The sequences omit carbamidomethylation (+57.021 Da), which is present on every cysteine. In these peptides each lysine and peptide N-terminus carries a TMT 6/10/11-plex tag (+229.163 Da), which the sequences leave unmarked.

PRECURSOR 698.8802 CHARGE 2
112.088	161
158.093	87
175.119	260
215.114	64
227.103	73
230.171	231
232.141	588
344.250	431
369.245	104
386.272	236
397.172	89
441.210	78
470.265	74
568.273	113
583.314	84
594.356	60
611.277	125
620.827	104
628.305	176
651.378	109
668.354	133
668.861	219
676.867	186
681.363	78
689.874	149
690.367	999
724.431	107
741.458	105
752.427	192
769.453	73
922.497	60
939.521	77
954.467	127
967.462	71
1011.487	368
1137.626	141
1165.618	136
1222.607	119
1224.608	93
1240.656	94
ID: RGPAGTP[Oxidation]GPEGR
Reliability: 75%
Other possibilities: none of these 25%
Observed mass: 1395.746 Da
Marked peaks:
- precursor-NH3++, 690.367
- y2, 232.141
- y11, 1011.487
- y1, 175.119
- b1, 386.272
- intact tag, 230.171
- b6-NH3, 752.427
- y6, 628.305
- imm(R-NH3), 112.088
- precursor-H2O++, 689.874
- a10, 1137.626
- b10, 1165.618
- y10, 954.467
- y6-NH3, 611.277
- b5-NH3, 651.378
- a6, 741.458
- int. P[Oxidation]GPE, 397.172
- y1-NH3, 158.093
- b10++, 583.314
- y4-NH3, 441.210
- b8, 939.521
- b8++, 470.265
- int. PE, 227.103
- b6, 769.453
- y2-NH3, 215.114
- b8-NH3, 922.497
- b4-NH3, 594.356

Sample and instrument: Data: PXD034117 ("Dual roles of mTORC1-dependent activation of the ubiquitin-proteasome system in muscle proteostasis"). Species: Mus musculus. The digesting enzyme was trypsin. Tandem mass spectra were obtained on Q Exactive HF.